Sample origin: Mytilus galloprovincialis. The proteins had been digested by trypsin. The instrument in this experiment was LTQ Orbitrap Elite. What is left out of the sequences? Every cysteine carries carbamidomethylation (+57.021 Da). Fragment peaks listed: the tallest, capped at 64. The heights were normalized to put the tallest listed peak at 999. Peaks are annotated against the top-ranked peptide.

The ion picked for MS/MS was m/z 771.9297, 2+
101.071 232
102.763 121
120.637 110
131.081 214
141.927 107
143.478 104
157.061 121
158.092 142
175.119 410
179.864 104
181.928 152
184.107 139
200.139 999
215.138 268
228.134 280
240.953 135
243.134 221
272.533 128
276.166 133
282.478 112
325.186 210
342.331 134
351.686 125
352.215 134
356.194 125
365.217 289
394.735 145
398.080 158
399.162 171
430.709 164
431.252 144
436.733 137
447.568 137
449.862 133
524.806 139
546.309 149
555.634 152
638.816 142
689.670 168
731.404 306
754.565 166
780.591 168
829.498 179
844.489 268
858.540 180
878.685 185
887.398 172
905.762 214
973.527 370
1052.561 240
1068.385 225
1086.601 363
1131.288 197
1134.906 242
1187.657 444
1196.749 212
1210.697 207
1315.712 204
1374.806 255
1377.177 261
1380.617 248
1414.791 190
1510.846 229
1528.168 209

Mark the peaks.
y1 at 175.119, y2 at 276.166, y6 at 731.404, y7 at 844.489, y8 at 973.527, y9 at 1086.601, y10 at 1187.657, y11 at 1315.712, b2 at 228.134, b3 at 356.194, y1-NH3 at 158.092, a2 at 200.139, Imm-Q at 101.071

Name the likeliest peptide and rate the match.
NLQTLELEQVVTR, probability 99%

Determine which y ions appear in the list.
y1, y2, y6, y7, y8, y9, y10 and y11.